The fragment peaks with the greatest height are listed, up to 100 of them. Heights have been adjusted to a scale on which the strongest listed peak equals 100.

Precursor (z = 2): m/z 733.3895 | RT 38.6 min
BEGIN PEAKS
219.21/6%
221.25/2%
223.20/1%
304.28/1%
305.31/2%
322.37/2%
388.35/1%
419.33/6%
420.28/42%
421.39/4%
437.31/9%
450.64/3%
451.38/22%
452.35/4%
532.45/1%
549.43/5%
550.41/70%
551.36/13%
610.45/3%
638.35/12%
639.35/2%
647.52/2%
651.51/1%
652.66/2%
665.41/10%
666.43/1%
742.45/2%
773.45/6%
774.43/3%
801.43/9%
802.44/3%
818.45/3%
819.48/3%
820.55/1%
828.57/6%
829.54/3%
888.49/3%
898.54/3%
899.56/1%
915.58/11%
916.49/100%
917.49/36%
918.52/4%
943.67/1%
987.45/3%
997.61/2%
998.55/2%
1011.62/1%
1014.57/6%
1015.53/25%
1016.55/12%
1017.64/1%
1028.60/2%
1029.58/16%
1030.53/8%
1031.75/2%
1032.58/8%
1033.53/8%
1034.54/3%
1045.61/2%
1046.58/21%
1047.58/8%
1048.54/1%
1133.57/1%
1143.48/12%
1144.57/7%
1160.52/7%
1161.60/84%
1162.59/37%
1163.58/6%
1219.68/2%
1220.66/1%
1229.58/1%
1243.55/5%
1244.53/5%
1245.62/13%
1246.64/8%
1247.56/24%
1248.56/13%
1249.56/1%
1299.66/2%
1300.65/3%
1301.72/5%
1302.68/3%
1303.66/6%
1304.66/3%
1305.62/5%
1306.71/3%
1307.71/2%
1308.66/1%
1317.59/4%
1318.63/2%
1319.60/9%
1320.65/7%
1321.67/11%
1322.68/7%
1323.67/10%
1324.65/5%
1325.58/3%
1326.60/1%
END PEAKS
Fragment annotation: 451.38 [y1 +K(+304.21)] | 550.41 [y2 +V] | 915.58 [y5 +DSY] | 551.36 [b2 +(+304.21)-MD] | 916.49 [b5 +DSY] | 1015.53 [b6 +V] | 638.35 [a3] | 888.49 [a5] | 452.35 [y1 M+1] | 917.49 [b5 M+1] | 1016.55 [b6 M+1]
Assignment: (+304.21)-MDDSYVK(+304.21)
Confidence: high
Mods: an iTRAQ 8-plex tag on the N-terminus and an iTRAQ 8-plex tag on K7 | Precursor error: -6.8 ppm | Share of listed intensity explained: 35% | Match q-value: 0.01 | Protein: Fibromodulin (Fmod, A0ABK0LC61) | Measured neutral mass: 1464.764 Da

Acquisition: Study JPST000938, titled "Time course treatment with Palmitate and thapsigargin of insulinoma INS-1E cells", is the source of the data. Species sampled: Rattus rattus. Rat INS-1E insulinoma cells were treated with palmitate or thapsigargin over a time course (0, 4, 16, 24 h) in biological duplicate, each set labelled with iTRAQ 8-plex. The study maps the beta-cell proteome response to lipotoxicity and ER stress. The sample: material: INS-1E insulinoma cells; strain: INS-1E. Protease for the digest: trypsin. Spectra from LTQ Orbitrap Velos, fragmentation method CID. Expect fragment mass errors of up to 0.5 m/z.